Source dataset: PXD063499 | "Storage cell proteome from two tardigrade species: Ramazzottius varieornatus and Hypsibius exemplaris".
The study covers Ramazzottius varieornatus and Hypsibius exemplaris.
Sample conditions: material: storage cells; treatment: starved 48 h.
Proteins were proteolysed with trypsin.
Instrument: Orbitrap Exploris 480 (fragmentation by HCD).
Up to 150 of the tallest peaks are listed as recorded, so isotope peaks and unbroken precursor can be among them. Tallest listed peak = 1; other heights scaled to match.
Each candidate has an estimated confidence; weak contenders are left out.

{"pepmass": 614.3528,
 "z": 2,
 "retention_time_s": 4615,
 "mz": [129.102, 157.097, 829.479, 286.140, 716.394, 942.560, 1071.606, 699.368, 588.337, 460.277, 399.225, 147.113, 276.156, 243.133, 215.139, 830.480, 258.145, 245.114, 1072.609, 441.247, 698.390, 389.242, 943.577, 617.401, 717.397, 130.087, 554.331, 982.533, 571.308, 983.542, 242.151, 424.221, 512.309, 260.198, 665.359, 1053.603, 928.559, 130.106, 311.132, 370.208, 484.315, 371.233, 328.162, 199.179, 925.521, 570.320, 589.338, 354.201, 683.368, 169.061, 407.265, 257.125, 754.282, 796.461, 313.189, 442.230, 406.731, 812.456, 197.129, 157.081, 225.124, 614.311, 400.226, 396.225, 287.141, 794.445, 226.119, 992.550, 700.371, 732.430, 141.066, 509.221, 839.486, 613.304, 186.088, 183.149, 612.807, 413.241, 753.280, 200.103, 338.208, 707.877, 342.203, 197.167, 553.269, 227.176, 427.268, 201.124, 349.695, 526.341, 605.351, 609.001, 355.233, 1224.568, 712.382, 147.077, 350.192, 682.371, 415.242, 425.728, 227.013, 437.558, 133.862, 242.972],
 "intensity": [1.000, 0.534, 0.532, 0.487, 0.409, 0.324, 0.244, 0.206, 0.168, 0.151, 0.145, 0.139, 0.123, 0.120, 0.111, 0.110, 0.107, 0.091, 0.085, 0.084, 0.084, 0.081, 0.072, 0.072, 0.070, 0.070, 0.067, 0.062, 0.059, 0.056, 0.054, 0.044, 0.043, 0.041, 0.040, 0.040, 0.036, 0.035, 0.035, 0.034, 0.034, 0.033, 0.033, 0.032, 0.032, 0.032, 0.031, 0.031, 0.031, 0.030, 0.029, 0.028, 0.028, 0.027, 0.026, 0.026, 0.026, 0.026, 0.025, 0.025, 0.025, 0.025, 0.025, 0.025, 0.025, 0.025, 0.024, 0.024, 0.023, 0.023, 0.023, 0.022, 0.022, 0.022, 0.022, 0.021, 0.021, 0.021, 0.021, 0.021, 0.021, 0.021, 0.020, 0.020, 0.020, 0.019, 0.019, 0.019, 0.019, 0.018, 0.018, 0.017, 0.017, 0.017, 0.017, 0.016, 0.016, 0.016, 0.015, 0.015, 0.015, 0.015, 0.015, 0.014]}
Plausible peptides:
- GVELLQQAIEK, almost certain
Mods: none | Molecular formula: C54H94N14O18 | Calculated mass: 1226.6871 Da | Mass error: +3.3 ppm | Explained intensity: 80% | Bonds covered: 9 of 10 | Organism: Ramazzottius varieornatus | Residues the ladder does not order: G1-V2
Peak labels: 129.10 a2, 157.10 b2, 829.48 y7, 286.14 b3, 716.39 y6, 942.56 y8, 1071.61 y9, 699.37 y6-NH3, 588.34 y5, 460.28 y4, 399.23 b4, 147.11 y1, 276.16 y2, 243.13 internal-EL, 215.14 internal-EL-CO, 830.48 y7 13C, 258.15 a3, 1072.61 y9 13C, 441.25 internal-LQQA, 698.39 y6-H2O, 389.24 y3, 717.40 y6 13C, 130.09 y1-NH3, 571.31 y5-NH3, 242.15 internal-LQ, 512.31 b5, 1053.60 y9-H2O, 130.11 a2 13C, 370.21 internal-LQQ, 484.32 a5, 371.23 y3-H2O, 328.16 internal-QQA, 199.18 internal-LL-CO, 570.32 y5-H2O, 589.34 y5 13C, 257.13 internal-QQ, 313.19 internal-QAI, 442.23 internal-QAIE, 406.73 y7-NH3²⁺, 812.46 y7-NH3, 225.12 internal-EL-H2O, 400.23 b4 13C, 287.14 b3 13C, 700.37 y6-NH3 13C, 200.10 internal-QA, 342.20 internal-VEL, 227.18 internal-LL, 349.70 y6-H2O²⁺, 605.35 parent-H2O²⁺, 355.23 internal-LLQ, 415.24 y7²⁺
Likely interfering peptide: ANKIDGLHM(ox)IDPIFLK (3+, m/z 614.34): 186.09 b2, 260.20 y2, 407.27 y3, 427.27 b4, 617.40 y5, 732.43 y6, 992.55 y8